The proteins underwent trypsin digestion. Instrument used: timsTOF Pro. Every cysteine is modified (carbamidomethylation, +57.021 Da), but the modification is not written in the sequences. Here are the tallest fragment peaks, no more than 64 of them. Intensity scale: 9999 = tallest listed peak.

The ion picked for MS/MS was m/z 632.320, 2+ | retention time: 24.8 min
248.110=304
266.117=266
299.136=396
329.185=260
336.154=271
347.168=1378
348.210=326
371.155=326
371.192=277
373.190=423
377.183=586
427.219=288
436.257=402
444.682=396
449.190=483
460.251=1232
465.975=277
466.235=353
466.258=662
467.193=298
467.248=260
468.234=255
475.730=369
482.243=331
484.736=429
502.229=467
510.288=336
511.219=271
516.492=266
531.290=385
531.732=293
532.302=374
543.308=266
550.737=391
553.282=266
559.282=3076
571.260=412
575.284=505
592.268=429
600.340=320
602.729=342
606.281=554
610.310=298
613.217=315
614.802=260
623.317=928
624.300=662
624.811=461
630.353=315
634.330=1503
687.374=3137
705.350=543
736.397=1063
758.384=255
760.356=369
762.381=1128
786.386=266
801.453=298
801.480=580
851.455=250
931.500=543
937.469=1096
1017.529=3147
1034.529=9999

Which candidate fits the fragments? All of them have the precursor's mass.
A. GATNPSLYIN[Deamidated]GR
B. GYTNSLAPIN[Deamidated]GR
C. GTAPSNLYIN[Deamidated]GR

GTAPSNLYIN[Deamidated]GR, candidate C. Matched ions (b and y): 5 for A, 2 for B and 7 for C.

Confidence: 95%
Identified fragments:
347.168 y3
460.251 y4
623.317 y5
736.397 y6
937.469 y8
1034.529 y9
553.282 y10^2
606.281 y5-NH3
511.219 b6-NH3
624.300 b7-NH3
786.386 b8-H2O
299.136 internal-PSN
575.284 internal-PSNLY